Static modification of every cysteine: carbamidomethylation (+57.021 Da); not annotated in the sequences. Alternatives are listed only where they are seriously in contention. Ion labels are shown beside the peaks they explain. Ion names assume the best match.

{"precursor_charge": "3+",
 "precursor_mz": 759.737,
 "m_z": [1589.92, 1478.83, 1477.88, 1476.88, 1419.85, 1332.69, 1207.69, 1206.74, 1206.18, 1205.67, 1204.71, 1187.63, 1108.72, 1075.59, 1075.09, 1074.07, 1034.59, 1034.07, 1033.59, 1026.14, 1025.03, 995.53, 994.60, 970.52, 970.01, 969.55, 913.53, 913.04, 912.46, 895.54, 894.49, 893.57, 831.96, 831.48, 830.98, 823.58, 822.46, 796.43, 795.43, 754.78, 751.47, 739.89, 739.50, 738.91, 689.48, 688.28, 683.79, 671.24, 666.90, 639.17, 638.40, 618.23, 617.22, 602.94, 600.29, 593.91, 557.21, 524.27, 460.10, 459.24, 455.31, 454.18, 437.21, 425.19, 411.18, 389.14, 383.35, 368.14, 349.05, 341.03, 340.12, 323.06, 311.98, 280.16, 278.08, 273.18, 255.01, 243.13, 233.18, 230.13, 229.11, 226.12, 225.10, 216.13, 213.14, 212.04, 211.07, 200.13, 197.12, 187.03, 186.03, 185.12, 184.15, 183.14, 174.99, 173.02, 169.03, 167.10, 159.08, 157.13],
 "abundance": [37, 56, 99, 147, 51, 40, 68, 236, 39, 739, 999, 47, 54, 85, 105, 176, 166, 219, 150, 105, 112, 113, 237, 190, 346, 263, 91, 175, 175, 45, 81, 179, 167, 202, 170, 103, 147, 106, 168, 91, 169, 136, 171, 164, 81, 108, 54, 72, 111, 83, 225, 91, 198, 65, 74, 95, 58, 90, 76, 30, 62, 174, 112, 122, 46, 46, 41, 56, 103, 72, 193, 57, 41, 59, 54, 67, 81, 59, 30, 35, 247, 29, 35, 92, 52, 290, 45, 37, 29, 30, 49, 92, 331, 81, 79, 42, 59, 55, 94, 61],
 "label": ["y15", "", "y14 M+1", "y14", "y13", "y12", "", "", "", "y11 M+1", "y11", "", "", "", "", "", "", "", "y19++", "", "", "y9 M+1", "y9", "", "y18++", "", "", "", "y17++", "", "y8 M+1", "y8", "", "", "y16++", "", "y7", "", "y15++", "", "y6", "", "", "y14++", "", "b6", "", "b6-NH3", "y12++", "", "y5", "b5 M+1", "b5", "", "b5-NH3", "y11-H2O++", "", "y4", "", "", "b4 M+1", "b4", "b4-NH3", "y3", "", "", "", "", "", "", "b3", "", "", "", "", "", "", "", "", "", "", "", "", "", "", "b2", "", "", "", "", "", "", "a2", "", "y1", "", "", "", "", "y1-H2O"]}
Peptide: (+26.02)-NAQNYAIGSKPLTAALNVYSR
Assignment confidence: 75%

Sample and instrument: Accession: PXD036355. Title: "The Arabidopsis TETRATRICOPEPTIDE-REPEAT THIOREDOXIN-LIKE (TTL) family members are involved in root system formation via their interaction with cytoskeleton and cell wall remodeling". Species sampled: Arabidopsis thaliana. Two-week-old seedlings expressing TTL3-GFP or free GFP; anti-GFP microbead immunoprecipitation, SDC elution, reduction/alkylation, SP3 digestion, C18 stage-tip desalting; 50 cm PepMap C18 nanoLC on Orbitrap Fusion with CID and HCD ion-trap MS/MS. Sample details: material: seedlings (2-week-old); extract: anti-GFP immunoprecipitate. The peptides result from digestion with trypsin. These spectra were measured on Orbitrap Fusion. Low-resolution MS/MS; allow 0.5 m/z on fragment masses.